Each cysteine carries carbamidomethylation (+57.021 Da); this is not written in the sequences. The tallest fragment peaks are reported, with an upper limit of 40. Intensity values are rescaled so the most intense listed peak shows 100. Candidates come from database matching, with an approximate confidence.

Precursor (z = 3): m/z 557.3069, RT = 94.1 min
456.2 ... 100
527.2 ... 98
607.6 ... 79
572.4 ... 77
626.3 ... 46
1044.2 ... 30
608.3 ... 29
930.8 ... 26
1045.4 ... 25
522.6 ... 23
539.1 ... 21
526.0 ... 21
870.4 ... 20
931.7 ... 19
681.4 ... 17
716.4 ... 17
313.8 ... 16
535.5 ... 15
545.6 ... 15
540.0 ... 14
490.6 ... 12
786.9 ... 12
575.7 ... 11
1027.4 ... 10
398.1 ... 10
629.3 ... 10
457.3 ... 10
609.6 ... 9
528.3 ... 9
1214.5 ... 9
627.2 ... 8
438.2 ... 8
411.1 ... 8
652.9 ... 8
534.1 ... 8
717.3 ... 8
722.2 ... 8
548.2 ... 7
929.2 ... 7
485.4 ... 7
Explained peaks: [(456.2, "y3"), (527.2, "y4"), (626.3, "y5"), (313.8, "y5^2"), (526.0, "b5"), (1044.2, "b9"), (522.6, "b9^2"), (572.4, "b10^2"), (1214.5, "b11"), (607.6, "b11^2"), (681.4, "b12^2"), (438.2, "y3-18 or b4-17"), (457.3, "y3 M+1"), (528.3, "y4 M+1"), (627.2, "y5 M+1"), (1045.4, "b9 M+1")]
Best match: LLNNAFEELVAFQR[+6.0201]
Conf.: 99%
Mods: a heavy SILAC label on R14
Elemental formula: C70[13C]6H118N20O22
Calculated monoisotopic mass: 1668.8931 Da
Mass error: +3.5 ppm
Protein: DNA replication licensing factor MCM3 (Mcm3, P25206)
Organism: Mus musculus
Observed mass: 1668.899 Da

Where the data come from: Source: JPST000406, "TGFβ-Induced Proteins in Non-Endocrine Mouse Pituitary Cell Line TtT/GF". Sample: Mus musculus. Sample conditions: strain: TtT/GF; material: cultured cells; silac mix: vehicle (light) and SB431542 TGFβ receptor I inhibitor (heavy); fraction: fraction 4. For digestion, trypsin was used. The experiment used LTQ Orbitrap as its mass spectrometer. Fragment masses are of low resolution, good to about 0.5 m/z.